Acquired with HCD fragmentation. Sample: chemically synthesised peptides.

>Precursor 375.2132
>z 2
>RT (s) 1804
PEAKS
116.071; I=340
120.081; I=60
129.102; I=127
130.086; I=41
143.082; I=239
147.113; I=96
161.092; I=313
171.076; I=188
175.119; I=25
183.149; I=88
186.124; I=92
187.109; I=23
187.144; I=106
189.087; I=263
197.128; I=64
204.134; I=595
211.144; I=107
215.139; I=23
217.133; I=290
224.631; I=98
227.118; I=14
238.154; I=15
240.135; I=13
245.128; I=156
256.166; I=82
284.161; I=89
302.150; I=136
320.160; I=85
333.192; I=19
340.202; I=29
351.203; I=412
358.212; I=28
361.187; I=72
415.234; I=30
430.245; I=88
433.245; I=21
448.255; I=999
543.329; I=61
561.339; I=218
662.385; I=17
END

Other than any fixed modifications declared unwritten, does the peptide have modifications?
Modifications to report: none.

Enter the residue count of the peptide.
A total of 7 residues.

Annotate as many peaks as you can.
y1	147.113
y2	204.134
y3	351.203
y4	448.255
y4²⁺	224.631
y5	561.339
y6	662.385
b2	189.087
y1-H2O	129.102
y1-NH3	130.086
y2-H2O	186.124
y2-NH3	187.109
y3-H2O	333.192
y4-H2O	430.245
b2-H2O	171.076
b3-H2O	284.161
a2	161.092
int LP-CO	183.149
int TL-CO	187.144
int TL-H2O	197.128
int LP	211.144
int TL	215.139
int PF-CO	217.133
int PF	245.128
int PFG	302.150
int LPF	358.212
int LPFG	415.234
imm(F)	120.081

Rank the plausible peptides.
STLPFGK
ID confidence: 0.99
Close rivals: nothing close